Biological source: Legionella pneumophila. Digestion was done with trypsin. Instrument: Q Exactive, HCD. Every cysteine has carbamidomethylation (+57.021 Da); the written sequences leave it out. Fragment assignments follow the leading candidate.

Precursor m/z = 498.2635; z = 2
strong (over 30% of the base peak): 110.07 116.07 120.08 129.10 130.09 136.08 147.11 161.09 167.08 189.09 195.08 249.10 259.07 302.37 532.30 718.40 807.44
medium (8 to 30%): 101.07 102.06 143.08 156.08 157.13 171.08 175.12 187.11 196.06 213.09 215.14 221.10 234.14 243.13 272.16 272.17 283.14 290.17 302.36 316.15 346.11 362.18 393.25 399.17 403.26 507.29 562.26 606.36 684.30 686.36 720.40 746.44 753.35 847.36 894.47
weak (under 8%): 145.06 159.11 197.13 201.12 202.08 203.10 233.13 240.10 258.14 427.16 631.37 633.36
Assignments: 147.11 y1, 393.25 y3, 507.29 y4, 606.36 y5, 720.40 y6, 807.44 y7, 894.47 y8, 189.09 b2, 129.10 y1-H2O, 130.09 y1-NH3, 171.08 b2-H2O, 161.09 a2, 120.08 Imm-F
Sequence: TSSNVNFVK, 99%
PTMs: none
Precursor error: +4.1 ppm
Matched intensity: 36%
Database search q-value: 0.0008
Observed mass: 994.512 Da
Stretches of unproven order: F7-V8